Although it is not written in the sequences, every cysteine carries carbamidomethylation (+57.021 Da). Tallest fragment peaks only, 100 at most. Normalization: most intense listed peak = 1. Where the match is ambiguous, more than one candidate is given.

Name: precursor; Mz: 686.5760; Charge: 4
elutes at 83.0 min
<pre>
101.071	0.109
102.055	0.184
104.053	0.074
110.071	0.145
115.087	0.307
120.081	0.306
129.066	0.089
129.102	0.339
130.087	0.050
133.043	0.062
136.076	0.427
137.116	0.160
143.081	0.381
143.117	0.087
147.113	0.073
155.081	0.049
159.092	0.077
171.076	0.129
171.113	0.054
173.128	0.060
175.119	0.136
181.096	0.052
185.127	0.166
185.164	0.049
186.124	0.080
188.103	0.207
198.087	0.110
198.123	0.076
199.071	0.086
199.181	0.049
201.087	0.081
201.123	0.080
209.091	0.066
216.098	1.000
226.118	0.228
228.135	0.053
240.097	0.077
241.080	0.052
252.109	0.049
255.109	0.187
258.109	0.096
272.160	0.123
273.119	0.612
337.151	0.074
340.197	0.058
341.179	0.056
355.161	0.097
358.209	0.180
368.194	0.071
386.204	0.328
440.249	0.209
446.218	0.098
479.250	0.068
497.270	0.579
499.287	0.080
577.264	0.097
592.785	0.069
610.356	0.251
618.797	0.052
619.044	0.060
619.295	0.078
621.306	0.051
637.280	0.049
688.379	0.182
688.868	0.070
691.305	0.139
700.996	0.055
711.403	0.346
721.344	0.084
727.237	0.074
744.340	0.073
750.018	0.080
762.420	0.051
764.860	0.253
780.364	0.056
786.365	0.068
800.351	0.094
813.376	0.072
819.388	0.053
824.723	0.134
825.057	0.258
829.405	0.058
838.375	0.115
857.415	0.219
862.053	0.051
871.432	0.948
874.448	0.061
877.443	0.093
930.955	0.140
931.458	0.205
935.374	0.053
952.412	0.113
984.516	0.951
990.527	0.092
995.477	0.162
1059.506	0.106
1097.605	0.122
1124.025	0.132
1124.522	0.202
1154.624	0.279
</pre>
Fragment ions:
- 175.119: y1 +R
- 800.351: y8
- 592.785: y11^2 +IRD
- 721.344: y13^2 +AW
- 764.860: y14^2 +S
- 857.415: y16^2 +GK
- 930.955: y17^2 +F
- 995.477: y18^2 +E
- 1059.506: y19^2 +Q
- 1124.025: y20^2 +E
- 824.723: y22^3 +PQ
- 618.797: y22^4
- 143.081: b2 +AA
- 780.364: b14^2
- 115.087: a2
- 101.071: immonium Q
- 102.055: immonium E
- 120.081: immonium F
- 136.076: immonium Y
- 159.092: immonium W
- 619.044: y22^4 iso1
- 619.295: y22^4 iso2
- 825.057: y22^3 iso1
- 931.458: y17^2 iso1
- 1124.522: y20^2 iso1
Putative IDs:
- AAEPQEQEFGKSAWIRDYSSGGSSR - 99%
Monoisotopic mass: 2742.2634 Da
Matched intensity: 27%
Cleavages seen: 12 of 24
Protein: 182 kDa tankyrase-1-binding protein (TNKS1BP1, Q9C0C2)
Residues: 944-968
Taxon: Homo sapiens
Stretches of unproven order: P4-Q5, G10-K11, A13-W14, I15-D17, Y18-S24

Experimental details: Source organism: Homo sapiens. Sample conditions: material: breast tumour tissue (FFPE) spiked with super-SILAC mix. Cleaved with trypsin. Fragmentation | HCD.